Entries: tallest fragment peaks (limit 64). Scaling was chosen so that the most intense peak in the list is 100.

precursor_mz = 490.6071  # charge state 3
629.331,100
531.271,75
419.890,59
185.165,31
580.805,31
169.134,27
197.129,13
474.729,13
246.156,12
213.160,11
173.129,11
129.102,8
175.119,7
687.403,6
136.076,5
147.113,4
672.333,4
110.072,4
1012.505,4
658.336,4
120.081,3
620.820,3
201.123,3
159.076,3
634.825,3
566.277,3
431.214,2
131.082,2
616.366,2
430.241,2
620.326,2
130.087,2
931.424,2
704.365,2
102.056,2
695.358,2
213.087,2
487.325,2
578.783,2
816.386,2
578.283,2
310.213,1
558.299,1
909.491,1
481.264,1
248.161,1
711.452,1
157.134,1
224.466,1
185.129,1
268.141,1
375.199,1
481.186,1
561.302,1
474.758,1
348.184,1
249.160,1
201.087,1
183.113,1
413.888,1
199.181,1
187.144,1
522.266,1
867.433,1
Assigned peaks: 102.056 (immonium E) | 169.134 (internal VP-CO) | 173.129 (internal LS-CO) | 175.119 (y1) | 183.113 (internal LS-H2O) | 185.165 (a2) | 197.129 (internal VP) | 201.087 (internal EA) | 201.123 (internal LS) | 213.160 (b2) | 246.156 (y2) | 310.213 (b3) | 375.199 (y3) | 419.890 (y11³⁺) | 431.214 (y7²⁺) | 474.729 (y8²⁺) | 522.266 (y9-H2O²⁺) | 531.271 (y9²⁺) | 580.805 (y10²⁺) | 620.326 (y11-H2O²⁺) | 620.820 (y11-NH3²⁺) | 629.331 (y11²⁺) | 931.424 (y8-NH3)
Plausible peptides:
#1 LVPVLSSNREEAR	confident, 99%
PTMs: none | Calculated mass: 1468.7998 Da | Error: -0.2 ppm | Explained intensity: 81% | Bonds covered: 8 of 12 | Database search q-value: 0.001 | Protein: NAD(+) hydrolase sarm1 (Sarm, Q6IDD9) | Location: 609-621 | Stretches of unproven order: L1-V2, S7-E10

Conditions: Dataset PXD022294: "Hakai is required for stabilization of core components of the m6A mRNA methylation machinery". Sample origin: Drosophila melanogaster. The sample: strain: S2R+; material: cells; genotype: control knockdown (lacZ dsRNA). The proteins were cleaved with trypsin. MS instrument: Q Exactive Plus | fragmentation: HCD.